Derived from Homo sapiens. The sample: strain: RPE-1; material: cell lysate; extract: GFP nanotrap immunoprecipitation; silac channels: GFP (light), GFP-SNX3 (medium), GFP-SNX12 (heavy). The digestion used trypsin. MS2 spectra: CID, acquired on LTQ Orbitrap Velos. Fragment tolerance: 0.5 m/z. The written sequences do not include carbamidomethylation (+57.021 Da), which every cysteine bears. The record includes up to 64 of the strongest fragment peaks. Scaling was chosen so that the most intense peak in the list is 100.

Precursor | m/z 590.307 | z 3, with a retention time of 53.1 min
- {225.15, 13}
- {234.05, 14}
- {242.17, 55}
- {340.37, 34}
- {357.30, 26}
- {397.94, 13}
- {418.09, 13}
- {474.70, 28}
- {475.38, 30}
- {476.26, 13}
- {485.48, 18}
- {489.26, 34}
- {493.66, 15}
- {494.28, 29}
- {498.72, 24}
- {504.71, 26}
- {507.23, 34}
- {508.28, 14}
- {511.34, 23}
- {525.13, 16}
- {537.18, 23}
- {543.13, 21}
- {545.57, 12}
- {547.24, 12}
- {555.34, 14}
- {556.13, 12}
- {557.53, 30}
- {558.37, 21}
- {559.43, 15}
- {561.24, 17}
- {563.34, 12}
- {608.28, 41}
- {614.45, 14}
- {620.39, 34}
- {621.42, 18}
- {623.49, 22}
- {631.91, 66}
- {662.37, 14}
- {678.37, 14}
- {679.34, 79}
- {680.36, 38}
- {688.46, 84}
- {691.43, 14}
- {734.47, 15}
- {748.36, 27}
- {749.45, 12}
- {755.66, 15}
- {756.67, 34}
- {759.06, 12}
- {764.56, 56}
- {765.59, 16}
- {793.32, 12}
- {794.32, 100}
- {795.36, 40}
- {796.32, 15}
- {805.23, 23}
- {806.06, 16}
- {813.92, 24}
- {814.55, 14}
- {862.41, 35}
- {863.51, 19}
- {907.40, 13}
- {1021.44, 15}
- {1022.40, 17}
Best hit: AADK[Label:13C(6)15N(2)]LIQNLDANHDGR[Label:13C(6)15N(4)] (0.99)
Modified residues: a heavy SILAC label on K4 and a heavy SILAC label on R16
Theoretical neutral mass: 1767.8983 Da
Bonds covered: 13 of 15
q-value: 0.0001
Protein match: Protein S100-A16 (S100A16, Q96FQ6)
Location: 58-73
Residues the ladder does not order: G15-R16
Peak labels:
- {225.15, 13} [y2-NH3]
- {234.05, 14} [none]
- {242.17, 55} [y2]
- {340.37, 34} [y6^2+]
- {357.30, 26} [y3]
- {397.94, 13} [none]
- {418.09, 13} [none]
- {474.70, 28} [none]
- {475.38, 30} [none]
- {476.26, 13} [none]
- {485.48, 18} [none]
- {489.26, 34} [b5-H2O]
- {493.66, 15} [none]
- {494.28, 29} [y4]
- {498.72, 24} [none]
- {504.71, 26} [none]
- {507.23, 34} [b5]
- {508.28, 14} [b5 13C]
- {511.34, 23} [y9^2+]
- {525.13, 16} [none]
- {537.18, 23} [none]
- {543.13, 21} [none]
- {545.57, 12} [none]
- {547.24, 12} [none]
- {555.34, 14} [none]
- {556.13, 12} [none]
- {557.53, 30} [none]
- {558.37, 21} [none]
- {559.43, 15} [none]
- {561.24, 17} [none]
- {563.34, 12} [none]
- {608.28, 41} [y5]
- {614.45, 14} [none]
- {620.39, 34} [b6]
- {621.42, 18} [b6 13C]
- {623.49, 22} [none]
- {631.91, 66} [y11^2+]
- {662.37, 14} [none]
- {678.37, 14} [none]
- {679.34, 79} [y6]
- {680.36, 38} [y6 13C]
- {688.46, 84} [y12^2+]
- {691.43, 14} [none]
- {734.47, 15} [none]
- {748.36, 27} [b7]
- {749.45, 12} [b7 13C]
- {755.66, 15} [none]
- {756.67, 34} [y13^2+]
- {759.06, 12} [none]
- {764.56, 56} [b14^2+]
- {765.59, 16} [none]
- {793.32, 12} [none]
- {794.32, 100} [y7]
- {795.36, 40} [y7 13C]
- {796.32, 15} [none]
- {805.23, 23} [none]
- {806.06, 16} [none]
- {813.92, 24} [y14^2+]
- {814.55, 14} [none]
- {862.41, 35} [b8]
- {863.51, 19} [b8 13C]
- {907.40, 13} [y8]
- {1021.44, 15} [y9]
- {1022.40, 17} [none]